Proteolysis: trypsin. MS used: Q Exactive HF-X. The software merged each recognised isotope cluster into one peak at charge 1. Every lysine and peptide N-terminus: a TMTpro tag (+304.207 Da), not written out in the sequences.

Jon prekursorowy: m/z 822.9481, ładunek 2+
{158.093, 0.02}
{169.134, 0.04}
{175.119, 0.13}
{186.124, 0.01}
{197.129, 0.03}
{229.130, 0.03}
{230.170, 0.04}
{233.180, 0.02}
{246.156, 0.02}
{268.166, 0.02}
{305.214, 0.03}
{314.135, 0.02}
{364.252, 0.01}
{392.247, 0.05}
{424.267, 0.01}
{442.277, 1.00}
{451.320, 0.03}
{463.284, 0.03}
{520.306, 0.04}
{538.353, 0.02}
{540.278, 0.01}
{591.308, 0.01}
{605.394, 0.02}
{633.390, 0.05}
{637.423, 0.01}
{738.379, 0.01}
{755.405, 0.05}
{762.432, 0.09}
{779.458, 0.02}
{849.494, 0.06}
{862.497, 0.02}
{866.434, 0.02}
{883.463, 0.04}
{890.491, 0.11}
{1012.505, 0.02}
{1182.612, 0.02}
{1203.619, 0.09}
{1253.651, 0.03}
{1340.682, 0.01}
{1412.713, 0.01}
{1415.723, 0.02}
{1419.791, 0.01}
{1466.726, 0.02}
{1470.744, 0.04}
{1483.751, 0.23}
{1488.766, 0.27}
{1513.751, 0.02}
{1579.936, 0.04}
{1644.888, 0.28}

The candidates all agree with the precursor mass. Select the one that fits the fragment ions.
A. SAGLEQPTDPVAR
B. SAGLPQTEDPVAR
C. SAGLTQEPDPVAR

The peptide is SAGLEQPTDPVAR (A).

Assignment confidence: 0.99
Peak assignments:
  175.119 y1
  246.156 y2
  442.277 y4
  755.405 y7
  883.463 y8
  1012.505 y9
  1182.612 y11
  1253.651 y12
  392.247 b1
  463.284 b2
  520.306 b3
  633.390 b4
  762.432 b5
  890.491 b6
  1203.619 b9
  158.093 y1-NH3
  229.130 y2-NH3
  424.267 y4-H2O
  540.278 y5-NH3
  738.379 y7-NH3
  866.434 y8-NH3
  364.252 a1
  605.394 a4
  862.497 a6
  1644.888 parent
  169.134 internal PV-CO
  197.129 internal PV
  268.166 internal PVA
  314.135 internal PTD
  305.214 intact tag